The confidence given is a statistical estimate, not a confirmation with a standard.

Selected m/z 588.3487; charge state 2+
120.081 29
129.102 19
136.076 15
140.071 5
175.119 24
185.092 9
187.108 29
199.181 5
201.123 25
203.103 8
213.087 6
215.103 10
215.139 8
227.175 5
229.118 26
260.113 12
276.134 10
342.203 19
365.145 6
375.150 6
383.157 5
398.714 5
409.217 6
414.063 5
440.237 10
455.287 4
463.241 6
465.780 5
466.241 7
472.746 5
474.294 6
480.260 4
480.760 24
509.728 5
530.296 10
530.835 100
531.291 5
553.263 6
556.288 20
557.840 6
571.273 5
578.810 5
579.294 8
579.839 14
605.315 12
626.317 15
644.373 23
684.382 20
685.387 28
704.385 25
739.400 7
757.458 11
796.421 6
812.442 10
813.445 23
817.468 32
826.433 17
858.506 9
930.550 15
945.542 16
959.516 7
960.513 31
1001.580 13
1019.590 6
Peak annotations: y1 at 175.119, y3 at 466.241, y7^2+ at 474.294, y8^2+ at 530.835, b2 at 229.118, b3 at 342.203, b4 at 455.287, b8 at 1001.580, y4-NH3 at 605.315, y5-NH3 at 704.385, y6-NH3 at 817.468, y7-NH3 at 930.550, y7-NH3^2+ at 465.780, a2 at 201.123, precursor-NH3^2+ at 579.839, imm. Y at 136.076
Candidate: DLLLVRQYR, probability 0.99
Modified residues: none
Precursor mass error: +0.5 ppm
Bond coverage: 6 of 8
Taxon: Homo sapiens
Residues the ladder does not order: V5-R6, Q7-Y8
Another precursor seems to contribute: DSFSLWHQR, 2+, precursor 588.28. Ions: y3 at 440.237, y4 at 626.317, y5 at 739.400, y6 at 826.433

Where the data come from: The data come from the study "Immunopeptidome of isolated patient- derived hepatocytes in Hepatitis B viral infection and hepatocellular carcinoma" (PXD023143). The sample was obtained from Homo sapiens. Sample details: extract: HLA-I bound peptides (immunoprecipitation). The peptides were not produced by a protease digestion step. How were the spectra acquired? On Orbitrap Fusion Lumos, using HCD.